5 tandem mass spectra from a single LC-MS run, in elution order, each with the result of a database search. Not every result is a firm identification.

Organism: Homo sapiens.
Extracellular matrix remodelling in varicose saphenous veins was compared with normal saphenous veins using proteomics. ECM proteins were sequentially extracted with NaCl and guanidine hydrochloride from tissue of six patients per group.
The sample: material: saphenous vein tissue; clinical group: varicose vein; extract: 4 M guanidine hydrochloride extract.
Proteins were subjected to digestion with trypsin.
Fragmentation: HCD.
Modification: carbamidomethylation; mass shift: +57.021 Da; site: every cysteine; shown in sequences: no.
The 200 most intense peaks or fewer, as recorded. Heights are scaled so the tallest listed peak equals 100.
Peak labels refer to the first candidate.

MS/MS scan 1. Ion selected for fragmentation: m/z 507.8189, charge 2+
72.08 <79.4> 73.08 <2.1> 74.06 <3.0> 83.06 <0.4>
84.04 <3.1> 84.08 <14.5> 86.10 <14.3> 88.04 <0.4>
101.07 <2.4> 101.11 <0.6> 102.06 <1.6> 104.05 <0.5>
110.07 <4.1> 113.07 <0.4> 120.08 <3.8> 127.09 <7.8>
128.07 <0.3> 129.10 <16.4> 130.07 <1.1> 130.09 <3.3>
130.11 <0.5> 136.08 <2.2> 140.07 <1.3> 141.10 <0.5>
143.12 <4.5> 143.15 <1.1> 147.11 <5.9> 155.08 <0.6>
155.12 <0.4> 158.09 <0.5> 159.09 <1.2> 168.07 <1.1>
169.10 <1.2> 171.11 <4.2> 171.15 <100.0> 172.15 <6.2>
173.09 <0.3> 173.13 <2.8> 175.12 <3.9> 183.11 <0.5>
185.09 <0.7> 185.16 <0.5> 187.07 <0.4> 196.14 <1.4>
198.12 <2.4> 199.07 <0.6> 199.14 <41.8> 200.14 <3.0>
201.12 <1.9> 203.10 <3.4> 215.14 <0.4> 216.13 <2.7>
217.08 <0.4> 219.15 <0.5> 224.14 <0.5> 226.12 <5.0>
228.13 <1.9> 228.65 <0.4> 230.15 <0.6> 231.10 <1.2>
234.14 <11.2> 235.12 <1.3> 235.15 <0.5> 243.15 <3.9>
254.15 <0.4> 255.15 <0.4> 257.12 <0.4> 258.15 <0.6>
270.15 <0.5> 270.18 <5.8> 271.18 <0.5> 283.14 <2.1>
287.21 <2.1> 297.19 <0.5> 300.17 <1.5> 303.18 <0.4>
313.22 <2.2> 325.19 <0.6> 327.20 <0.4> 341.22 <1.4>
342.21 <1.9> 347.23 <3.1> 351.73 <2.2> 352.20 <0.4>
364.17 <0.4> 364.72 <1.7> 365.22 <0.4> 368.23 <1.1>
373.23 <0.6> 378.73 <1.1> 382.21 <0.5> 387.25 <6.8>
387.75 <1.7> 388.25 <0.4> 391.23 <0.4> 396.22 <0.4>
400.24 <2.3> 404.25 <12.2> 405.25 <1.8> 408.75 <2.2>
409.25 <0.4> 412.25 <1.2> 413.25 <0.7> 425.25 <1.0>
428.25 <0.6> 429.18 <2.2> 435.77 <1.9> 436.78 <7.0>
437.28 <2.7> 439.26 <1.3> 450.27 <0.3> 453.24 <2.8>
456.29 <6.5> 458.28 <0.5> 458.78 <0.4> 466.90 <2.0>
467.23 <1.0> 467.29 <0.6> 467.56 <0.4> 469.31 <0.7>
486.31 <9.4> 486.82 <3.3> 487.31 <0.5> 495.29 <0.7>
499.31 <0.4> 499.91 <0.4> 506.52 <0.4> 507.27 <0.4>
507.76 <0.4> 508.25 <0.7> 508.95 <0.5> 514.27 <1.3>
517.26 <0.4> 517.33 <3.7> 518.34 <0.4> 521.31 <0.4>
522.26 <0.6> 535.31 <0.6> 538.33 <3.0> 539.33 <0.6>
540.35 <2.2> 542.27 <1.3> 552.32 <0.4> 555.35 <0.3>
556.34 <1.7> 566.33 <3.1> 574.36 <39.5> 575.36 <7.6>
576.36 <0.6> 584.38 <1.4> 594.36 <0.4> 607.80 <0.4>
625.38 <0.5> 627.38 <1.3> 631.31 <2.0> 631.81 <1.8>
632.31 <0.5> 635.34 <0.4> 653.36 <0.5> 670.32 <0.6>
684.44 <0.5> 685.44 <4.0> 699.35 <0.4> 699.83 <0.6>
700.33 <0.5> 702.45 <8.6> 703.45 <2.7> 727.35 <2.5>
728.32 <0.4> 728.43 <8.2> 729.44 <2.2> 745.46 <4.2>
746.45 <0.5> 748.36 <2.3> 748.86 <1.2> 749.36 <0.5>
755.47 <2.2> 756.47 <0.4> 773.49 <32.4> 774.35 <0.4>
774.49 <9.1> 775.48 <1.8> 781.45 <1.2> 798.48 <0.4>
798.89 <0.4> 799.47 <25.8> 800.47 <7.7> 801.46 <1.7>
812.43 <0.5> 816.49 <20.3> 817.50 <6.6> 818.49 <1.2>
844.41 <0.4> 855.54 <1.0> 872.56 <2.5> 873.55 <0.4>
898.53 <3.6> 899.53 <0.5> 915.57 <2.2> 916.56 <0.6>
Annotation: 72.08 [immonium V] | 73.08 [immonium V M+1] | 84.08 [immonium K-17] | 86.10 [immonium L/I] | 101.11 [immonium K] | 129.10 [y1-18] | 130.09 [y1-17] | 130.11 [y1-18 M+1] | 147.11 [y1] | 216.13 [y2-18] | 224.14 [b2-18] | 228.13 [GLG internal] | 234.14 [y2] | 235.15 [y2 M+1] | 258.15 [GLS internal] | 297.19 [b6-18^2] | 341.22 [GLGL internal] | 347.23 [y3] | 351.73 [y7^2] | 387.25 [y8^2] | 387.75 [y8^2 M+1] | 388.25 [y8^2 M+2] | 404.25 [y4] | 405.25 [y4 M+1] | 436.78 [y9^2] | 437.28 [y9^2 M+1] | 517.33 [y5] | 518.34 [y5 M+1] | 556.34 [y6-18] | 574.36 [y6] | 575.36 [y6 M+1] | 576.36 [y6 M+2] | 594.36 [b6-17] | 684.44 [y7-18] | 702.45 [y7] | 703.45 [y7 M+1] | 755.47 [y8-18] | 756.47 [y8-18 M+1] | 773.49 [y8] | 774.49 [y8 M+1] | 855.54 [y9-17] | 872.56 [y9]
ID: (+43.01)-VVAKGLGLSK
How sure: 0.95
Molecular formula: C45H83N13O13

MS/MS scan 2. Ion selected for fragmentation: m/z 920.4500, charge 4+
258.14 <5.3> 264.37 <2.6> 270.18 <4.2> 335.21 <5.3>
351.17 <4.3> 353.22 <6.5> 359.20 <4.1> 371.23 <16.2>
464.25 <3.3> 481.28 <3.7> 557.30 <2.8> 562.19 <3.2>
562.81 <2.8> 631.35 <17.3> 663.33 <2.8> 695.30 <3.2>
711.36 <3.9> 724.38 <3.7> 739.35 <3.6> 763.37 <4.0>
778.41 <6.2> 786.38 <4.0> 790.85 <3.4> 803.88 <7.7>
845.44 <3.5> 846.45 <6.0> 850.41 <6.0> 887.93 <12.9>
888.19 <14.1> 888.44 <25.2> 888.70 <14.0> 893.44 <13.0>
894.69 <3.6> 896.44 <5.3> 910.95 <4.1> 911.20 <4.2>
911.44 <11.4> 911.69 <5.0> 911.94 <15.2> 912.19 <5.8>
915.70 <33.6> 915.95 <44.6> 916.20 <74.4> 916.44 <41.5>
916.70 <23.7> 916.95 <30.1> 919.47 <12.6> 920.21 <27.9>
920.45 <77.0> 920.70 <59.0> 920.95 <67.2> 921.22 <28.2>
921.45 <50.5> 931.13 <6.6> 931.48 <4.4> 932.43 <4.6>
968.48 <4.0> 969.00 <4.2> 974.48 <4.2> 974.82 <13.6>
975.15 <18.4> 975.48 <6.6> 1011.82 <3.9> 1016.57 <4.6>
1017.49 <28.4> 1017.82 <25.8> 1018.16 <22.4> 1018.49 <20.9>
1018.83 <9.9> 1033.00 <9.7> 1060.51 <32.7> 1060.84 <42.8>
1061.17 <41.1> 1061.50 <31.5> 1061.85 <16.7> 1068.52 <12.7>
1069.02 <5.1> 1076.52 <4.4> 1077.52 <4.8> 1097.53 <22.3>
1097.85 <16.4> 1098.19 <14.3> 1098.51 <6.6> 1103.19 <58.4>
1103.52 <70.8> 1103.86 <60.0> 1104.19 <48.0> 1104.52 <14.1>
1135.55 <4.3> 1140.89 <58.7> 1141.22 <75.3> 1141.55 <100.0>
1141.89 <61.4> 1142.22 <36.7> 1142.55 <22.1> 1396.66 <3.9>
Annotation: 258.14 [b2] | 353.22 [b3-18] | 371.23 [b3] | 481.28 [b4-18] | 631.35 [y6] | 739.35 [b6-18] | 763.37 [b19^3] | 803.88 [y14^2] | 845.44 [y8] | 893.44 [y23^3] | 910.95 [y16^2] | 915.95 [p-18^4] | 916.20 [p-17^4] | 916.44 [p-17^4 M+1] | 916.70 [p-17^4 M+2] | 916.95 [p-17^4 M+3] | 920.45 [p^4] | 920.70 [p^4 M+1] | 920.95 [p^4 M+2] | 931.13 [y24^3] | 931.48 [y24^3 M+1] | 968.48 [y17^2] | 974.82 [y25^3] | 975.15 [y25^3 M+1] | 975.48 [y25^3 M+2] | 1033.00 [y18^2] | 1068.52 [y19^2] | 1069.02 [y19^2 M+1] | 1135.55 [b19-18^2] | 1396.66 [b11-18]
ID: EKLQEEMLQREEAEN(+0.98)TLQSFRQDVDNASLAR
How sure: 0.35
Could also be: EKLQEEMLQREEAENTLQSFRQ(+0.98)DVDNASLAR (confidence 0.30); EKLQEEMLQREEAENTLQ(+0.98)SFRQDVDNASLAR (confidence 0.20)
Same sequence; the site is what is uncertain.

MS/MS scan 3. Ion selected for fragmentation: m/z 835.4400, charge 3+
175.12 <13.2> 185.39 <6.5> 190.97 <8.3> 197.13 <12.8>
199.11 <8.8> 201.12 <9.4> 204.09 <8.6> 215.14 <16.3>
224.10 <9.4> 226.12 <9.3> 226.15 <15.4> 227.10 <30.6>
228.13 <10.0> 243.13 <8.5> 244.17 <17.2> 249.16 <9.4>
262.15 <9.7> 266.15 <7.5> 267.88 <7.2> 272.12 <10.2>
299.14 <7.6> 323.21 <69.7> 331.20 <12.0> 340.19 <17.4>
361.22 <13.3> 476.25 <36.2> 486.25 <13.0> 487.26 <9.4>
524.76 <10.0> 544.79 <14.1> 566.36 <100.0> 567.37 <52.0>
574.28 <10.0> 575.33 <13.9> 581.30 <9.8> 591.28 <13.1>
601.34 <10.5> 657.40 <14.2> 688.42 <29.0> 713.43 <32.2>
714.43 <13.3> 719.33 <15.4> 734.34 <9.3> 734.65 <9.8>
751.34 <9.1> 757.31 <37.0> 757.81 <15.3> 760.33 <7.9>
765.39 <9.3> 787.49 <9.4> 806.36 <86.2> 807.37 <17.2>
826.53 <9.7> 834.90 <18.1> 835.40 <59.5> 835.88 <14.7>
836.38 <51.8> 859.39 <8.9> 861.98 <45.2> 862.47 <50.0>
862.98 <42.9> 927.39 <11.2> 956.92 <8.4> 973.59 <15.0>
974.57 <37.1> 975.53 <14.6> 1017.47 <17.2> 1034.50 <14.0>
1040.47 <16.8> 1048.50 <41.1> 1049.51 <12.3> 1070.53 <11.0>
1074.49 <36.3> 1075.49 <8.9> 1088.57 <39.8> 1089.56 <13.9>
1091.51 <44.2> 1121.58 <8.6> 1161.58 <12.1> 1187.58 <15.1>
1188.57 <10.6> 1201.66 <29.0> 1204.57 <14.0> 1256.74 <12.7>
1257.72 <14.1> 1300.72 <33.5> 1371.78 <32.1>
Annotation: 175.12 [y1] | 215.14 [a2] | 228.13 [LGG internal] | 243.13 [b2] | 262.15 [y2] | 272.12 [DGV internal] | 361.22 [y3] | 476.25 [y4] | 486.25 [b9-18^2] | 544.79 [b10^2] | 575.33 [PQHLV internal] | 591.28 [y5] | 601.34 [b11^2] | 688.42 [PQHLVL internal] | 719.33 [y6] | 806.36 [y7] | 807.37 [y7 M+1] | 859.39 [b8-17] | 1017.47 [y9-17] | 1034.50 [y9] | 1074.49 [y10-17] | 1075.49 [y10-17 M+1] | 1088.57 [b10] | 1089.56 [b10 M+1] | 1091.51 [y10] | 1187.58 [y11-17] | 1201.66 [b11] | 1300.72 [b12]
ID: IEDGVPQHLVLVLGGK(+43.01)SQDDVSR
How sure: 0.75
Could also be: (+43.01)-IEDGVPQHLVLVLGGKSQDDVSR (confidence 0.20)
Same sequence; the site is what is uncertain.

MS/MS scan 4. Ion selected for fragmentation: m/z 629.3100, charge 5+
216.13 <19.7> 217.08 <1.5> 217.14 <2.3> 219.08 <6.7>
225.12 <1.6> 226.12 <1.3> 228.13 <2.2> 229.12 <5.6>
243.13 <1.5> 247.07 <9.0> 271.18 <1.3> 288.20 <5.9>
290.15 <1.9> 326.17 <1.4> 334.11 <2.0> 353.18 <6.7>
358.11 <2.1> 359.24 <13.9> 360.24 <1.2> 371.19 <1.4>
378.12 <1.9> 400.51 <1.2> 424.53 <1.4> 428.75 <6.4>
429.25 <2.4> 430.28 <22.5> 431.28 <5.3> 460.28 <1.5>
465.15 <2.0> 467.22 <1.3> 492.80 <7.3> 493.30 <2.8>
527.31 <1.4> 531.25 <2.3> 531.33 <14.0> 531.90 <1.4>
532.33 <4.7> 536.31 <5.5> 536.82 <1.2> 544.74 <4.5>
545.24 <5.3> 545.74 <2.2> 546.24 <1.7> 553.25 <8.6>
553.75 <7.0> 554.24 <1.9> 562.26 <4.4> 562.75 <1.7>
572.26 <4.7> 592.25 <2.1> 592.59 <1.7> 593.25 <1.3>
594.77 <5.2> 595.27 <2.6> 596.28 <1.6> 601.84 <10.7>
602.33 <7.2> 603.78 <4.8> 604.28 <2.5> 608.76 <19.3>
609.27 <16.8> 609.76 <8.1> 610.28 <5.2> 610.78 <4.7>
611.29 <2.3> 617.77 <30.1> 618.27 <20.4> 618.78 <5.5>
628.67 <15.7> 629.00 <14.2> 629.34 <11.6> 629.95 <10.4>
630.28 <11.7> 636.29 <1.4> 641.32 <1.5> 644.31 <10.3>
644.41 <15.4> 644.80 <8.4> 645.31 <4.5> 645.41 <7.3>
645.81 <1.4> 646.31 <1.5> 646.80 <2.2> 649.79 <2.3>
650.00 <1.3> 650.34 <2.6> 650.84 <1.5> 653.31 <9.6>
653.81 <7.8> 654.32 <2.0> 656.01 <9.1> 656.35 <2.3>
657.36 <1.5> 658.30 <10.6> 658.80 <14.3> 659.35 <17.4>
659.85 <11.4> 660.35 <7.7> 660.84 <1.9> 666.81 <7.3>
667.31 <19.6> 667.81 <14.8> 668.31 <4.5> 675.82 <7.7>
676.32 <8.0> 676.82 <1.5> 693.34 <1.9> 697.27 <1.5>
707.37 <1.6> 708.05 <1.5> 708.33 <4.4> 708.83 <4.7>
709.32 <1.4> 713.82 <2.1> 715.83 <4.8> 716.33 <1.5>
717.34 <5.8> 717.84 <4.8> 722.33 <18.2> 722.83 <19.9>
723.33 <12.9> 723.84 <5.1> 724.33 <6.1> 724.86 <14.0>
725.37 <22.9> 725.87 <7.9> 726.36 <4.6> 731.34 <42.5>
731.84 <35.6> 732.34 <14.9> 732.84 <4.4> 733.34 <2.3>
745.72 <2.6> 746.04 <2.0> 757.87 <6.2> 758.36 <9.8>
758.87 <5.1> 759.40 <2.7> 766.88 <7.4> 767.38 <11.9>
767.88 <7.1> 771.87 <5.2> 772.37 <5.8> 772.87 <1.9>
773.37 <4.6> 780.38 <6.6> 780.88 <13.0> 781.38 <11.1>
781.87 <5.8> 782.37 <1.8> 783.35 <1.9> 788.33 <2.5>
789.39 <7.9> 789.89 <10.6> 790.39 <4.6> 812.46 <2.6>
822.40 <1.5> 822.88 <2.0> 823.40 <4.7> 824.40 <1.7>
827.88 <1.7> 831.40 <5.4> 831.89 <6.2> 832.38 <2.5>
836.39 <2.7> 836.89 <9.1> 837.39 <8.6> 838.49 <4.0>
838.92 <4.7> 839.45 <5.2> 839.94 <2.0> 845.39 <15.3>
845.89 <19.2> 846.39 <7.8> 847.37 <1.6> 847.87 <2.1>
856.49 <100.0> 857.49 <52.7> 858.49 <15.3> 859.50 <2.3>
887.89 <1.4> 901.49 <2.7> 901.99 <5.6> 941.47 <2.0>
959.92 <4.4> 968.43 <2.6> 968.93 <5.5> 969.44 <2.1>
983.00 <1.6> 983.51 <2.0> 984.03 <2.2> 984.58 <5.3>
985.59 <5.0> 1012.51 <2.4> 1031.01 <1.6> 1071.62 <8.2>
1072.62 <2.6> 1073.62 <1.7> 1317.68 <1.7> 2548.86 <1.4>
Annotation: 271.18 [y2-17] | 288.20 [y2] | 326.17 [PDL internal] | 334.11 [DMS internal] | 353.18 [LQE-18 internal] | 359.24 [y3] | 360.24 [y3 M+1] | 371.19 [LQE internal] | 378.12 [MDM internal] | 428.75 [y8^2] | 429.25 [y8^2 M+1] | 430.28 [y4] | 431.28 [y4 M+1] | 465.15 [MDMS internal] | 492.80 [y9^2] | 493.30 [y9^2 M+1] | 527.31 [y10-18^2] | 531.33 [y5] | 532.33 [y5 M+1] | 536.31 [y10^2] | 536.82 [y10^2 M+1] | 601.84 [y11^2] | 602.33 [y11^2 M+1] | 644.41 [y6] | 645.41 [y6 M+1] | 650.34 [y12-18^2] | 659.35 [y12^2] | 659.85 [y12^2 M+1] | 660.35 [y12^2 M+2] | 724.86 [y13^2] | 725.37 [y13^2 M+1] | 725.87 [y13^2 M+2] | 780.38 [y14-18^2] | 780.88 [y14-17^2] | 781.38 [y14-17^2 M+1] | 781.87 [y14-17^2 M+2] | 782.37 [y14-17^2 M+3] | 789.39 [y14^2] | 789.89 [y14^2 M+1] | 790.39 [y14^2 M+2] | 838.49 [y8-18] | 838.92 [y15^2] | 856.49 [y8] | 857.49 [y8 M+1] | 858.49 [y8 M+2] | 859.50 [y8 M+3] | 984.58 [y9] | 985.59 [y9 M+1] | 1071.62 [y10] | 1072.62 [y10 M+1] | 1317.68 [y12]
ID: (+43.01)-ELQAQLQEQQVQVEMDMSKPDLTAALR
How sure: 0.90
Molecular formula: C131H220N38O47S2

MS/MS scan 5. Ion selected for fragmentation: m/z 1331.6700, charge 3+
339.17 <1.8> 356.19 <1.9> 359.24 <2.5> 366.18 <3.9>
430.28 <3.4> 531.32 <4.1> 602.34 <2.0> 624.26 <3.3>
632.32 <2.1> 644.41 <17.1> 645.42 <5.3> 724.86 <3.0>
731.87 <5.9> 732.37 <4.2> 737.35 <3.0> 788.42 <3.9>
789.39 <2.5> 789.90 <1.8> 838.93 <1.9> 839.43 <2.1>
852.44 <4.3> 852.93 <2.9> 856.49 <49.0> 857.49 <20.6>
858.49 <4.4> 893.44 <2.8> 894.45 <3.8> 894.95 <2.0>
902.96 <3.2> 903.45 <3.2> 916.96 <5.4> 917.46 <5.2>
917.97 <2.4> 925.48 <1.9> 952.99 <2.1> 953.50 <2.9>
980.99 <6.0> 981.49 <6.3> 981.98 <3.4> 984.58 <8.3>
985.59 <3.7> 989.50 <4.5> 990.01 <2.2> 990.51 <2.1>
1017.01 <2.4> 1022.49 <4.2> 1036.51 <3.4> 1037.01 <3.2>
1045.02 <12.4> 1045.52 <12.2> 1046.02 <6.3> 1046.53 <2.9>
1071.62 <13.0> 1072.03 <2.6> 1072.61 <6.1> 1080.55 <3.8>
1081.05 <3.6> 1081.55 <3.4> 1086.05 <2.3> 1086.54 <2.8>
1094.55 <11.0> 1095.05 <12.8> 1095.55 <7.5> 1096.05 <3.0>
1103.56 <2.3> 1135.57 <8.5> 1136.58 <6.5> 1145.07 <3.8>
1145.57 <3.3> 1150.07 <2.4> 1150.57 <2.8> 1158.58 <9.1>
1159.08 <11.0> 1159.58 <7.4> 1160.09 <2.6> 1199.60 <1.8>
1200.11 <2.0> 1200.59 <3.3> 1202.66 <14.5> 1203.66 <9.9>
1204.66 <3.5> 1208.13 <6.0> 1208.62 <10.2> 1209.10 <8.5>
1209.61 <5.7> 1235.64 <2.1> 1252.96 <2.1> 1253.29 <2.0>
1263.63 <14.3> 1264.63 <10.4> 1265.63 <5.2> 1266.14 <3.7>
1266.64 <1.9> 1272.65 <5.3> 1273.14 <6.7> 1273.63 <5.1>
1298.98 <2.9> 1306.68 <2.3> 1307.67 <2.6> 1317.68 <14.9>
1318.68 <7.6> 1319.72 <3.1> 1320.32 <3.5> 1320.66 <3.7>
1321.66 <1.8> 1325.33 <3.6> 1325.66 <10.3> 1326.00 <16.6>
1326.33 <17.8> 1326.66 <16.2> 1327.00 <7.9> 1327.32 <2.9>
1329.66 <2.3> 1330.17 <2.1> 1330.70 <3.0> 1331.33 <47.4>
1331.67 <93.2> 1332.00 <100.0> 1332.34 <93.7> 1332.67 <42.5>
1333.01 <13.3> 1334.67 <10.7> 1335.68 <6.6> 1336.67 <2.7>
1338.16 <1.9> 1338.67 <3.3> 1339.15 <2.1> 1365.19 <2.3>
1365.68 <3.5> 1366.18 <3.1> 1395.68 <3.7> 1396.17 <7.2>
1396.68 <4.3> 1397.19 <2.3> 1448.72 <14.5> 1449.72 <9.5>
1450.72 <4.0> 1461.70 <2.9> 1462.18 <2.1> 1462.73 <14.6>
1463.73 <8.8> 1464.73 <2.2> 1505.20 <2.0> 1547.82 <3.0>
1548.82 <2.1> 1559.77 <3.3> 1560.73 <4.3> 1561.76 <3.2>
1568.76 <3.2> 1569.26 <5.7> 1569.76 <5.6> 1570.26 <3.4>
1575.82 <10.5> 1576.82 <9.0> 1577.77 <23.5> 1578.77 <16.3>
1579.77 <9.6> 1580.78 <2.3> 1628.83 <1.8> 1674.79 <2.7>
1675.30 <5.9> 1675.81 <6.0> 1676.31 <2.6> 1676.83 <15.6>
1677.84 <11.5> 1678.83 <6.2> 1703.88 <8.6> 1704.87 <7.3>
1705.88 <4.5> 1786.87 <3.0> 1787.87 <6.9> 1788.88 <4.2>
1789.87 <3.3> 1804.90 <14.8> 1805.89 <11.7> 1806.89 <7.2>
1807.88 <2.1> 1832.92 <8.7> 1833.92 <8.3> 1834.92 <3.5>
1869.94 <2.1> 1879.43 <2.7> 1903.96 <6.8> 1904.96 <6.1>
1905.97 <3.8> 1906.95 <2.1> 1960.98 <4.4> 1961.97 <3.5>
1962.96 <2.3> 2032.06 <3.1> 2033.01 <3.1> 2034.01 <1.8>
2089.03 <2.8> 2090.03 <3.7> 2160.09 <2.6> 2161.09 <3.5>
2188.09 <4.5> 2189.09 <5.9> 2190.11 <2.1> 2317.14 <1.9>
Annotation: 356.19 [QQV internal] | 359.24 [y3] | 366.18 [b3] | 430.28 [y4] | 531.32 [y5] | 624.26 [b5] | 632.32 [b10^2] | 644.41 [y6] | 645.42 [y6 M+1] | 724.86 [y13^2] | 731.87 [b12^2] | 732.37 [b12^2 M+1] | 737.35 [b6] | 788.42 [b13^2] | 789.39 [y14^2] | 789.90 [y14^2 M+1] | 838.93 [y15^2] | 839.43 [y15^2 M+1] | 852.44 [b14^2] | 856.49 [y8] | 857.49 [y8 M+1] | 858.49 [y8 M+2] | 893.44 [b7] | 894.45 [y16-17^2] | 894.95 [y16-17^2 M+1] | 902.96 [y16^2] | 903.45 [y16^2 M+1] | 916.96 [b15^2] | 917.46 [b15^2 M+1] | 917.97 [b15^2 M+2] | 980.99 [b16^2] | 981.49 [b16^2 M+1] | 984.58 [y9] | 985.59 [y9 M+1] | 1022.49 [b8] | 1036.51 [b17-17^2] | 1037.01 [b17-17^2 M+1] | 1045.02 [b17^2] | 1045.52 [b17^2 M+1] | 1046.02 [b17^2 M+2] | 1046.53 [b17^2 M+3] | 1071.62 [y10] | 1072.03 [y19-17^2] | 1072.61 [y10 M+1] | 1080.55 [y19^2] | 1081.05 [y19^2 M+1] | 1081.55 [y19^2 M+2] | 1086.05 [b18-17^2] | 1086.54 [b18-17^2 M+1] | 1094.55 [b18^2] | 1095.05 [b18^2 M+1] | 1095.55 [b18^2 M+2] | 1096.05 [b18^2 M+3] | 1135.57 [b9] | 1136.58 [b9 M+1] | 1145.07 [y20^2] | 1145.57 [y20^2 M+1] | 1150.07 [b19-17^2] | 1150.57 [b19-17^2 M+1] | 1158.58 [b19^2] | 1159.08 [b19^2 M+1] | 1159.58 [b19^2 M+2] | 1160.09 [b19^2 M+3] | 1199.60 [b20-17^2] | 1200.11 [b20-17^2 M+1] | 1200.59 [y21-17^2] | 1202.66 [y11] | 1203.66 [y11 M+1] | 1204.66 [y11 M+2] | 1208.13 [b20^2] | 1208.62 [b20^2 M+1] | 1209.10 [y21^2] | 1209.61 [y31^3] | 1235.64 [a10] | 1263.63 [b10] | 1264.63 [b10 M+1] | 1265.63 [b10 M+2] | 1266.64 [b10 M+3] | 1272.65 [b21^2] | 1306.68 [a11] | 1317.68 [y12] | 1318.68 [y12 M+1] | 1325.33 [p-18^3] | 1325.66 [p-17^3] | 1326.00 [p-17^3 M+1] | 1326.33 [p-17^3 M+2] | 1326.66 [p-17^3 M+3] | 1329.66 [y23^2] | 1330.17 [y23^2 M+1] | 1331.33 [p^3] | 1331.67 [p^3 M+1] | 1332.00 [p^3 M+2] | 1332.34 [p^3 M+3] | 1334.67 [b11] | 1335.68 [b11 M+1] | 1336.67 [b11 M+2] | 1338.16 [b22^2] | 1338.67 [b22^2 M+1] | 1365.19 [y24^2] | 1365.68 [y24^2 M+1] | 1366.18 [y24^2 M+2] | 1395.68 [b23^2] | 1396.17 [b23^2 M+1] | 1396.68 [b23^2 M+2] | 1397.19 [b23^2 M+3] | 1448.72 [y13] | 1449.72 [y13 M+1] | 1450.72 [y13 M+2] | 1462.73 [b12] | 1463.73 [b12 M+1] | 1464.73 [b12 M+2] | 1547.82 [a13] | 1548.82 [a13 M+1] | 1559.77 [y14-18] | 1560.73 [y14-17] | 1568.76 [b26^2] | 1569.26 [b26^2 M+1] | 1569.76 [b26^2 M+2] | 1570.26 [b26^2 M+3] | 1575.82 [b13] | 1576.82 [b13 M+1] | 1577.77 [y14] | 1578.77 [y14 M+1] | 1579.77 [y14 M+2] | 1580.78 [y14 M+3] | 1674.79 [b28^2] | 1675.30 [b28^2 M+1] | 1676.83 [y15] | 1677.84 [y15 M+1] | 1678.83 [y15 M+2] | 1703.88 [b14] | 1704.87 [b14 M+1] | 1705.88 [b14 M+2] | 1786.87 [y16-18] | 1787.87 [y16-17] | 1788.88 [y16-17 M+1] | 1789.87 [y16-17 M+2] | 1804.90 [y16] | 1805.89 [y16 M+1] | 1806.89 [y16 M+2] | 1832.92 [b15] | 1833.92 [b15 M+1] | 1834.92 [b15 M+2] | 1869.94 [y32-17^2] | 1903.96 [y17] | 1904.96 [y17 M+1] | 1905.97 [y17 M+2] | 1960.98 [b16] | 1961.97 [b16 M+1] | 1962.96 [b16 M+2] | 2089.03 [b17] | 2090.03 [b17 M+1] | 2160.09 [y19] | 2161.09 [y19 M+1] | 2188.09 [b18] | 2189.09 [b18 M+1] | 2190.11 [b18 M+2]
ID: VHEEEIRELQAQLQEQQVQVEMDMSKPDLTAALR with an M+1 precursor
How sure: 0.90
Molecular formula: C168H279N49O59S2